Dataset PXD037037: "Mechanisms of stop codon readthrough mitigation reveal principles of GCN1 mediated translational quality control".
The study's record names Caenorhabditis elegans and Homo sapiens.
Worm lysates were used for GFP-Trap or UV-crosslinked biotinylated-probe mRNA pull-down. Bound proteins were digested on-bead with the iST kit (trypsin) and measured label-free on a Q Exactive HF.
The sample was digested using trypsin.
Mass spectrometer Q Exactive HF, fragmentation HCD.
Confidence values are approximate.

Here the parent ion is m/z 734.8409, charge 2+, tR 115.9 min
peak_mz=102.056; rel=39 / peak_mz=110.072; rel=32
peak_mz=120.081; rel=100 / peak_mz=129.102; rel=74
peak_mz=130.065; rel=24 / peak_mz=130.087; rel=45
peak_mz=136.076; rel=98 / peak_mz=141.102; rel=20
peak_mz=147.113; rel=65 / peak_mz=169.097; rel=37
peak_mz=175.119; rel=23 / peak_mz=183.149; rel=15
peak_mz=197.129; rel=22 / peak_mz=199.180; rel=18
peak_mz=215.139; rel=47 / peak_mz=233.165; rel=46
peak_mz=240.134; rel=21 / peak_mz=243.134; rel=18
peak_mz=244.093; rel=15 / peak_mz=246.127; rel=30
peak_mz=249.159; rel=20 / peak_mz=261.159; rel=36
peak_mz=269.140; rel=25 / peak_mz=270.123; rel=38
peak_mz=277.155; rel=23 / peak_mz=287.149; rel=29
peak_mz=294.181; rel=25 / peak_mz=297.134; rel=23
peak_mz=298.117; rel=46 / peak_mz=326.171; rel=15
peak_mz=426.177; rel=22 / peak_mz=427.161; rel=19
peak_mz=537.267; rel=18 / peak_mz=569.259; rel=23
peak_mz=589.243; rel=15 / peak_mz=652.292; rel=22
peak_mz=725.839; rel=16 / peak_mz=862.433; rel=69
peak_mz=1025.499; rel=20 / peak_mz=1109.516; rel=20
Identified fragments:
* 147.113 = y1 +K
* 294.181 = y2 +F
* 537.267 = y4 +NE
* 652.292 = y5 +D
* 862.433 = y7 +PI
* 1025.499 = y8 +Y
* 129.102 = y1-H2O
* 130.087 = y1-NH3
* 277.155 = y2-NH3
* 569.259 = y9-NH3++
* 297.134 = b2-H2O
* 298.117 = b2-NH3
* 426.177 = b3-H2O
* 427.161 = b3-NH3
* 589.243 = b4-H2O
* 287.149 = a2
* 725.839 = precursor-H2O++
* 244.093 = int. NE
* 326.171 = int. PID
* 102.056 = imm E
* 120.081 = imm F
* 136.076 = imm Y
ID: QWEYPIDNEFK
Posterior probability: 99%
Molecular formula: C69H93N15O21 | Precursor mass error: +0.1 ppm | Cleavages seen: 6 of 10 | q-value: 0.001 | Taxon: Caenorhabditis elegans